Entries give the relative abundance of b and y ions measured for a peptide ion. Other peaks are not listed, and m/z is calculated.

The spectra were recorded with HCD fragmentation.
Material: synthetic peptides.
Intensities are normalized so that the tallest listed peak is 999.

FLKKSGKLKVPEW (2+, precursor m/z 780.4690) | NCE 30
<peaks>
205.097, 50 y1;
261.160, 40 b2;
334.140, 60 y2;
389.255, 30 b3;
431.193, 999 y3;
515.842, 20 b9²⁺;
517.350, 60 b4;
530.261, 110 y4;
565.376, 120 b10²⁺;
586.345, 30 y10²⁺;
604.382, 60 b5;
613.903, 60 b11²⁺;
650.393, 230 y11²⁺;
658.356, 40 y5;
661.403, 20 b6;
678.424, 220 b12²⁺;
706.935, 50 y12²⁺;
789.498, 50 b7;
902.582, 70 b8;
956.556, 40 y8;
1030.677, 120 b9;
1043.588, 120 y9;
1129.746, 589 b10;
1171.683, 100 y10;
1299.778, 30 y11
</peaks>

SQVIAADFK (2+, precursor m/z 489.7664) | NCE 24
<peaks>
147.113, 20 y1;
216.098, 999 b2;
294.181, 150 y2;
315.166, 320 b3;
409.208, 40 y3;
428.250, 40 b4;
446.250, 20 y8²⁺;
480.245, 80 y4;
499.287, 20 b5;
551.282, 300 y5;
664.366, 609 y6;
763.435, 869 y7
</peaks>

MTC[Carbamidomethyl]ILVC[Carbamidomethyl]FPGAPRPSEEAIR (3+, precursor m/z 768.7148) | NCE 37
<peaks>
175.119, 370 y1;
233.095, 110 b2;
288.203, 20 y2;
359.240, 160 y3;
393.126, 280 b3;
488.283, 110 y4;
506.210, 80 b4;
527.786, 70 y9²⁺;
563.304, 30 y10²⁺;
591.815, 40 y11²⁺;
640.341, 350 y12²⁺;
713.875, 240 y13²⁺;
793.891, 789 y14²⁺;
801.410, 150 y7;
843.425, 869 y15²⁺;
899.967, 999 y16²⁺;
956.509, 240 y17²⁺;
957.511, 180 y8;
1036.524, 180 y18²⁺;
1054.564, 20 y9;
1065.513, 10 b19²⁺;
1087.048, 40 y19²⁺;
1279.675, 30 y12
</peaks>

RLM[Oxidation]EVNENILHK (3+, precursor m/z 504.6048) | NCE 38
<peaks>
147.113, 190 y1;
209.118, 230 b3²⁺;
270.192, 220 b2;
273.639, 50 b4²⁺;
284.172, 509 y2;
397.256, 270 y3;
417.228, 569 b3;
434.238, 20 y7²⁺;
444.716, 40 b7²⁺;
510.340, 100 y4;
546.270, 999 b4;
624.383, 110 y5;
645.339, 200 b5;
753.425, 70 y6;
759.382, 170 b6;
867.468, 110 y7;
888.424, 50 b7;
1002.467, 50 b8
</peaks>